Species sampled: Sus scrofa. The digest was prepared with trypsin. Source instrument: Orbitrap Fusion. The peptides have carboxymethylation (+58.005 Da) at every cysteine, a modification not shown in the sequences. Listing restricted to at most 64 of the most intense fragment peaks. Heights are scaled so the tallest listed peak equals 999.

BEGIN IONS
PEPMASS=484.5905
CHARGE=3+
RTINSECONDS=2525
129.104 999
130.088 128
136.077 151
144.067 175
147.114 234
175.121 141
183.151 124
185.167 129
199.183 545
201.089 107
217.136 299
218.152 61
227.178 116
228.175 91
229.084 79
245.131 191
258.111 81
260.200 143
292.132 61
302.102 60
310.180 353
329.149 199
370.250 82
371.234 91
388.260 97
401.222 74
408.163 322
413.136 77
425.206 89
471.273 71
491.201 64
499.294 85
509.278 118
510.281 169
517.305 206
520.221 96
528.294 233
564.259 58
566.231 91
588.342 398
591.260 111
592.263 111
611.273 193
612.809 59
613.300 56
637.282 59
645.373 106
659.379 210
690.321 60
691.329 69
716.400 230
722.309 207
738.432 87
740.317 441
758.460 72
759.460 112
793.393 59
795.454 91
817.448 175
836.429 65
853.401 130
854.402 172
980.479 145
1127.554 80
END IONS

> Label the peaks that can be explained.
147.11	y(1)
260.20	y(2)
388.26	y(3)
517.31	y(4)
588.34	y(5)
659.38	y(6)
716.40	y(7)
817.45	y(8)
980.48	y(9)
1127.55	y(10)
612.81	y(11)++
228.18	b(2)
793.39	b(7)
129.10	y(1)-H2O
130.09	y(1)-NH3
370.25	y(3)-H2O
371.23	y(3)-NH3
499.29	y(4)-H2O
329.15	internal AEQ
408.16	internal PFM[+31.9898]
566.23	internal PFM[+31.9898]TG

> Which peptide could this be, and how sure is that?
  VKPFM[+31.9898]TGAAEQIK (90%)